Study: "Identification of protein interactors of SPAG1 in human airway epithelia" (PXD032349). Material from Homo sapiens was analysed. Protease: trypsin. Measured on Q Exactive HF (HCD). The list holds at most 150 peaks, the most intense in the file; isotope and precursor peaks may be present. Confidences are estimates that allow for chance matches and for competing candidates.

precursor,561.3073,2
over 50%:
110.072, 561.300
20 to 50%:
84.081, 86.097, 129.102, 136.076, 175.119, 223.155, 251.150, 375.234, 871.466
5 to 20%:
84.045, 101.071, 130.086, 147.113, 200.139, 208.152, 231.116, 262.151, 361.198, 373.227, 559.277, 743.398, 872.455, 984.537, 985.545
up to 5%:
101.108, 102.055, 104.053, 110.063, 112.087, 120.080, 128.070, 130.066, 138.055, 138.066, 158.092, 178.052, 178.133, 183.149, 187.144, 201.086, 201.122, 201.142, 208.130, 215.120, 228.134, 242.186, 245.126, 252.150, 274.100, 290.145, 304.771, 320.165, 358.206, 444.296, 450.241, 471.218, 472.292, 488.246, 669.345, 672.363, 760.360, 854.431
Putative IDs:
1. HLQALAPESR | 99%
Formula: C48H80N16O15
Precursor error: +1.0 ppm
Intensity explained: 64%
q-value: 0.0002
Measured neutral mass: 1120.600 Da
Residues whose order the peaks leave open: P7-E8
Marked peaks: imm E-H2O (84.045), imm L/I (86.097), imm Q (101.071), imm E (102.055), imm H (110.072), imm R-NH3 (112.087), y1-NH3 (158.092), y1 (175.119), a2 (223.155), y2-NH3 (245.126), b2 (251.150), b2 M+1 (252.150), y2 (262.151), b3-H2O (361.198), b4 (450.241), y4-NH3 (471.218), y4 (488.246), y5 (559.277), prec++ (561.300), y6 (672.363), y7 (743.398), y8-NH3 (854.431), y8 (871.466), y9 (984.537), y9 M+1 (985.545)